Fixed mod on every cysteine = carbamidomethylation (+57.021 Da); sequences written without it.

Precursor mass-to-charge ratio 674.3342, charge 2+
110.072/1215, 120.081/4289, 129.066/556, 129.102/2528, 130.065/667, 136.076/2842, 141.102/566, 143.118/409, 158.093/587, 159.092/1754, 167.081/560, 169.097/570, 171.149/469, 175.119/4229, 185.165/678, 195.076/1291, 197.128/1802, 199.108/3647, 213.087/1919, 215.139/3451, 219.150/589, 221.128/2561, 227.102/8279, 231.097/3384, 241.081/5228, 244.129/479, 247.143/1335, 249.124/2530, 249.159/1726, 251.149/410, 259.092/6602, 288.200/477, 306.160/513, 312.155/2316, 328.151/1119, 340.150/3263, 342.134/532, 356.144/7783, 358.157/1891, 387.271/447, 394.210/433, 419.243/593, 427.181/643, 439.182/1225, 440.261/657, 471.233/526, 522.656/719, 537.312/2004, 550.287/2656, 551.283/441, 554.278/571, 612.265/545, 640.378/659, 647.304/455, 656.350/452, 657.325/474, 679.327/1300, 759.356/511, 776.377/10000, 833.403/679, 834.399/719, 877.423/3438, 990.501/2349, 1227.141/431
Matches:
1. EEVLTPEMLMR | high, 99%
Modifications: none; Chemical formula: C57H98N14O19S2; Monoisotopic mass: 1346.6574 Da; Mass error: -2.6 ppm; Species: Homo sapiens; Measured neutral mass: 1346.654 Da
Peaks accounted for: [(776.38, "y6"), (259.09, "b2"), (241.08, "b2-H2O"), (175.12, "y1"), (877.42, "y7"), (231.10, "a2"), (340.15, "b3-H2O"), (550.29, "y4"), (990.50, "y8"), (358.16, "b3"), (679.33, "y5"), (328.15, "int(TPE)"), (419.24, "y3"), (158.09, "y1-NH3"), (554.28, "b5-H2O"), (306.16, "y2"), (759.36, "y6-NH3")]

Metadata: The material is from Homo sapiens. Fragmentation | HCD.